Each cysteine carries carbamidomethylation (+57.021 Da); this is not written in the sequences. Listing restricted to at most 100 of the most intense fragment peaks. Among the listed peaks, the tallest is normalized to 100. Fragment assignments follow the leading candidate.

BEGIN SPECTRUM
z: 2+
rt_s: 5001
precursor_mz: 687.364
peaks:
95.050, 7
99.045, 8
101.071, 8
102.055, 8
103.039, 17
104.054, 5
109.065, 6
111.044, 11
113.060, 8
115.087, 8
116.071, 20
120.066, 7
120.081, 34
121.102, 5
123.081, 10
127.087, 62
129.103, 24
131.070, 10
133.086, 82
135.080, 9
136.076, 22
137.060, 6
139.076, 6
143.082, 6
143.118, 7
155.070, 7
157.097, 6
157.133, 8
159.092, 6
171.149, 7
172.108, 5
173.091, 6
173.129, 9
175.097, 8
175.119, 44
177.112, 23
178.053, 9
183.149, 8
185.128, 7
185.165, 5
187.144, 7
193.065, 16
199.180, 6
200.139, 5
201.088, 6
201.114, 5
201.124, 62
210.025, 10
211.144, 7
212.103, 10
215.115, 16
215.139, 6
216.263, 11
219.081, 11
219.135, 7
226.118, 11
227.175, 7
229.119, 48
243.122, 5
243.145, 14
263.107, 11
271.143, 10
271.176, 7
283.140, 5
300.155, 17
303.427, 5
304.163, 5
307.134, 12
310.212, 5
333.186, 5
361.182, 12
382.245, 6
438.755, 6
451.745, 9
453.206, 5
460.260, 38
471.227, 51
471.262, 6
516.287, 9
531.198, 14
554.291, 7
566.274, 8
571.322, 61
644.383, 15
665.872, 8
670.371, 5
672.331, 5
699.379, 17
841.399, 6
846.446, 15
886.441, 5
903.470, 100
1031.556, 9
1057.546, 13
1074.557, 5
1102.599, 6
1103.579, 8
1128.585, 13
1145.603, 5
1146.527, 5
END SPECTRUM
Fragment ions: y1 +R (175.119), y2 +E (304.163), y3 +G (361.182), y5 +PL (571.322), y6 +Q (699.379), y7 +F (846.446), y8 +G (903.470), y9 +K[+43.0058] (1074.557), y10 +A (1145.603), b2 +DI (229.119), b3 +A (300.155), b4 +K[+43.0058] (471.262), y5-NH3 (554.291), y8-NH3 (886.441), y9-NH3 (1057.546), y10-NH3 (1128.585), a2 (201.124), imm(Q) (101.071), imm(E) (102.055), imm(F) (120.081)
Suggested sequence: DIAK[+43.0058]GFQPLGER
Assignment confidence: highly likely, 90%
Formula: C60H96N18O19; Calculated mass: 1372.7099 Da; Intensity explained: 35%; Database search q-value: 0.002; Source protein: Co-chaperonin GroES (groS, A0A0S4KUC6); Precursor neutral mass: 1372.713 Da

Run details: Organism of origin: Candidatus Nitrospira inopinata. Peptides were produced with trypsin as the protease. MS/MS on Q Exactive HF, fragmentation by HCD.